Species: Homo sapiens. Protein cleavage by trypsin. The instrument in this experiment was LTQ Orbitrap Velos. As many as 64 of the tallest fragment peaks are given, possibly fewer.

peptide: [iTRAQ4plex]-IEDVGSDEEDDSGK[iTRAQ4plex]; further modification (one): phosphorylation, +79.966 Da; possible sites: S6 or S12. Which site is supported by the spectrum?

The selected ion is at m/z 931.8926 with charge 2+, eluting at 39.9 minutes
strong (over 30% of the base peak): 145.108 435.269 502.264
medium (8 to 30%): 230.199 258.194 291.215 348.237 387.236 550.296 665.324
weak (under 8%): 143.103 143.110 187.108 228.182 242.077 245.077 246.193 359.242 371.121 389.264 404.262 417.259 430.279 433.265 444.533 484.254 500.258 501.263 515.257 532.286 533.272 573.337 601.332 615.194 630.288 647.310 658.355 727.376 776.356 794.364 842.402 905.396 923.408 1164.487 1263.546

S6 accounts for y_3 at 435.269, y_4 at 550.296 and y_5 at 665.324, which S12 cannot do. site: S6 | peptide: [iTRAQ4plex]-IEDVGS[Phospho]DEEDDSGK[iTRAQ4plex].

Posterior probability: 99%
Annotated peaks: 145.108: cleaved tag | 230.199: a_1 | 245.077: internal-ED | 258.194: b_1 | 291.215: y_1 | 348.237: y_2 | 359.242: a_2 | 387.236: b_2 | 417.259: y_3-H2O | 435.269: y_3 | 484.254: b_3-H2O | 502.264: b_3 | 532.286: y_4-H2O | 533.272: y_4-NH3 | 550.296: y_4 | 573.337: a_4 | 601.332: b_4 | 647.310: y_5-H2O | 658.355: b_5 | 665.324: y_5 | 727.376: b_6-H3PO4 | 776.356: y_6-H2O | 794.364: y_6 | 842.402: b_7-H3PO4 | 905.396: y_7-H2O | 923.408: y_7 | 1164.487: y_10-H3PO4 | 1263.546: y_11-H3PO4